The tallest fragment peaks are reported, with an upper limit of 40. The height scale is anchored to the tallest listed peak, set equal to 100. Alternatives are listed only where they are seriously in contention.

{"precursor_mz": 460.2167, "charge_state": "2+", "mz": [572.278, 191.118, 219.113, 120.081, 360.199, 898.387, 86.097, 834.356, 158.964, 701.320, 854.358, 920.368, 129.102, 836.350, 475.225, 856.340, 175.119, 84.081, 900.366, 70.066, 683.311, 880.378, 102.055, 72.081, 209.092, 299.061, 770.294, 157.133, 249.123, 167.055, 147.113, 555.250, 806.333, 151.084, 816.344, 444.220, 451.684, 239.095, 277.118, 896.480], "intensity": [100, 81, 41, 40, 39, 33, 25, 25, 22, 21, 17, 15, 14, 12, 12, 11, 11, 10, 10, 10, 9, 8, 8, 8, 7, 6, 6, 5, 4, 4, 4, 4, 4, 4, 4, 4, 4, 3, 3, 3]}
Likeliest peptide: AFEPDGQR
ID confidence: high, 99%
Not ruled out: none
Formula: C39H58N12O14; Precursor error: -0.8 ppm; Explained intensity: 59%; Protein: Uncharacterized protein (NVIE_001170, A0A060HBZ2); Position in protein: 186-193; Taxon: Nitrososphaera viennensis; Precursor neutral mass: 918.419 Da
Matched peaks: {"70.07": "P immonium", "102.06": "E immonium", "120.08": "F immonium", "175.12": "y1", "191.12": "a2", "219.11": "b2", "249.12": "int. FE-CO", "277.12": "int. FE", "360.20": "y3", "475.23": "y4", "555.25": "y5-NH3", "572.28": "y5", "683.31": "y6-H2O", "701.32": "y6"}

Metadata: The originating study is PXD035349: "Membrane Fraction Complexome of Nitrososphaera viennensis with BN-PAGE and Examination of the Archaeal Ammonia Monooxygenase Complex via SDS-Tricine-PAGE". The sample was prepared from Nitrososphaera viennensis EN76. The study characterises the membrane protein complexes of the ammonia-oxidizing archaeon Nitrososphaera viennensis to determine the subunit composition of the ammonia monooxygenase (AMO) complex. Membrane proteins from bioreactor-grown cells were separated by blue native PAGE, and gel bands were analysed by proteomics. The main AMO band was further resolved by SDS-Tricine-PAGE, and an AmoC band was digested with trypsin, chymotrypsin or GluC to distinguish AmoC homologs. Experimental condition: strain: EN76; material: membrane fraction; medium: freshwater medium with ammonium chloride and pyruvate; setting: continuous bioreactor culture; extract: n-dodecyl-beta-D-maltoside solubilised membrane proteins, gel bands. Protease for the digest: trypsin. Measured on Q Exactive HF. Note that fragments of known charge are reported as if singly charged.